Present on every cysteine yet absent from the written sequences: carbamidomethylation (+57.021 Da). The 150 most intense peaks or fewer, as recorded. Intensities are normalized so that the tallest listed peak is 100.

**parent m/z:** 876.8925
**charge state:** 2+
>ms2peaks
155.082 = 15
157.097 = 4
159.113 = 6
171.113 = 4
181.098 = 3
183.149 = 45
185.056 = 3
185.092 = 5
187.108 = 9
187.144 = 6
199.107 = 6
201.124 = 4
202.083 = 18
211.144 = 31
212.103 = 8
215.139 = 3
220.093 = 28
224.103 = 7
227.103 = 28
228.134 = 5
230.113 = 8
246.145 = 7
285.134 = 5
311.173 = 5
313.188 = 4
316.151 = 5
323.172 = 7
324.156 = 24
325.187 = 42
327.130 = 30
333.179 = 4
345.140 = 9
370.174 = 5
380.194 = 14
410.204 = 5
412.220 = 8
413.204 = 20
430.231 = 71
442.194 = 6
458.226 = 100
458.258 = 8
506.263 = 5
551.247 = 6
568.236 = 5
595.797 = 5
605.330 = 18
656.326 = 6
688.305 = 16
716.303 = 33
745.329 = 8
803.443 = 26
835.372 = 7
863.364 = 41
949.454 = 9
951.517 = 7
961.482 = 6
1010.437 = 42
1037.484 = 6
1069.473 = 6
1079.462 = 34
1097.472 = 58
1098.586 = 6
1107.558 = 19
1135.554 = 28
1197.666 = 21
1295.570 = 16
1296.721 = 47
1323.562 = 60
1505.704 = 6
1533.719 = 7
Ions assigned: 157.097 -> int(SP-CO), 183.149 -> int(PL-CO), 185.092 -> int(SP), 199.107 -> int(PE-CO), 202.083 -> y2-H2O, 211.144 -> int(PL), 212.103 -> b2-H2O, 220.093 -> y2, 227.103 -> int(PE), 228.134 -> int(LN), 230.113 -> b2, 285.134 -> int(HF), 316.151 -> y3-NH3, 324.156 -> int(PEP), 325.187 -> int(PLN), 327.130 -> b3-H2O, 333.179 -> y3, 345.140 -> b3, 412.220 -> y4-H2O, 413.204 -> y4-NH3, 430.231 -> y4, 656.326 -> y6, 688.305 -> a6, 716.303 -> b6, 835.372 -> a7, 863.364 -> b7, 1010.437 -> b8, 1037.484 -> y9, 1069.473 -> a9, 1079.462 -> b9-H2O, 1097.472 -> b9, 1295.570 -> a11, 1323.562 -> b11, 1505.704 -> a13, 1533.719 -> b13
Proposed peptide: TQDAYHFFSPEPLNS
Estimated probability: 90%
PTMs: none; Chemical formula: C80H109N19O26; Calculated mass: 1751.7791 Da; Intensity explained: 63%; Backbone bonds with an ion: 9 of 14; Source protein: Membrane-spanning 4-domains subfamily A member 6D (Ms4a6d, Q99N07); Residues whose order the peaks leave open: T1-Q2, A4-H6, P10-E11, N14-S15

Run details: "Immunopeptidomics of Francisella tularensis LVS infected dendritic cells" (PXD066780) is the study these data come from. Take into account that no protease digestion was applied to these peptides. The spectra were recorded on Q Exactive.